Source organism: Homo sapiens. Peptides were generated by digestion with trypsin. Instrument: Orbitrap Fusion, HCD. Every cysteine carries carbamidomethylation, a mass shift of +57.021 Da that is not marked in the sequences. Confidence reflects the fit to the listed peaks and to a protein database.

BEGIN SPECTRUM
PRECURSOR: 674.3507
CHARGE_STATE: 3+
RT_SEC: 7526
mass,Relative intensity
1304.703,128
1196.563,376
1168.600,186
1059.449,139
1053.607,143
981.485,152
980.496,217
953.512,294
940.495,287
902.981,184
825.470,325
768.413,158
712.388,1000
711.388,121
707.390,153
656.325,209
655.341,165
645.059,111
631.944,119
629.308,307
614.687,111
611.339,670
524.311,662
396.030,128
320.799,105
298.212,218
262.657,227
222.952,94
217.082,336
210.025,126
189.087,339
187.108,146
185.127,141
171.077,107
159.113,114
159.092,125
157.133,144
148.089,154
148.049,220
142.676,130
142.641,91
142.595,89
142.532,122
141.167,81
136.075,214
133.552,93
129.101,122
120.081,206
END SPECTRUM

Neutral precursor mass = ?
Mass (neutral) 2020.030 Da, computed as (m/z − 1.00728) × 3.

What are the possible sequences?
{"SESWNLK(+8)DLDITSPELR(+10)": 0.99}

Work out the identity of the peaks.
mz,ion
159.09,imm. W
185.13,y1+
189.09,a2+
217.08,b2+
262.66,y4++
298.21,y2+
524.31,y4+
611.34,y5+
712.39,y6+
825.47,y7+
902.98,y15++
940.50,y8+
1168.60,y10+
1196.56,b10+
1304.70,y11+